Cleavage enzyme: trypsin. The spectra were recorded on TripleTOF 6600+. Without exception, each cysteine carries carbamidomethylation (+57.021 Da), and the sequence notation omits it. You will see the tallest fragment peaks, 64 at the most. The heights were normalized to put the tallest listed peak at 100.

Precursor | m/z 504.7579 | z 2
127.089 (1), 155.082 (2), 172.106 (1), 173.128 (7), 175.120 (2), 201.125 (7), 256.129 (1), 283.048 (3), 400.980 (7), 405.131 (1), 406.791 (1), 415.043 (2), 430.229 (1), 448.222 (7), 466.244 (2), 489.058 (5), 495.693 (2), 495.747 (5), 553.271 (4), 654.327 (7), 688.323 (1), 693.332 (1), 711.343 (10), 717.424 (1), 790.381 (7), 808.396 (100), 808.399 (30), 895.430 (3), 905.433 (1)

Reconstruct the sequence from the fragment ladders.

Precursor record: m/z 504.7579 | charge 2+ | neutral mass 1007.501 Da.

Starting from water plus a proton (19.018), the y series reads from the C-terminus:
y1 175.120: +156.102 = R
y3 466.244: +291.124 = a gap (could be Q + Y, in either order)
y4 553.271: +87.027 = S
y5 654.327: +101.056 = T
y6 711.343: +57.016 = G
y7 808.396: +97.053 = P
y8 895.430: +87.034 = S
Subtract the last y ion from the whole peptide (MH+): 113.08 = L/I

These steps get as far as LSPGTS(291.124 Da)R, leaving the gaps open. Leu and Ile weigh the same, so both are written L.

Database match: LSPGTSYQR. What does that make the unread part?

- YQ: calculated 291.122, observed 291.124
Peptide mass: 1007.504 Da (calculated).

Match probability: 0.99
Fragment matches:
* 127.089 = int PG-CO
* 155.082 = int PG
* 173.128 = a2
* 175.120 = y1
* 201.125 = b2
* 256.129 = int PGT
* 448.222 = y8²⁺
* 466.244 = y3
* 495.747 = p-H2O²⁺
* 553.271 = y4
* 654.327 = y5
* 688.323 = b7-H2O
* 693.332 = y6-H2O
* 711.343 = y6
* 790.381 = y7-H2O
* 808.396 = y7
* 895.430 = y8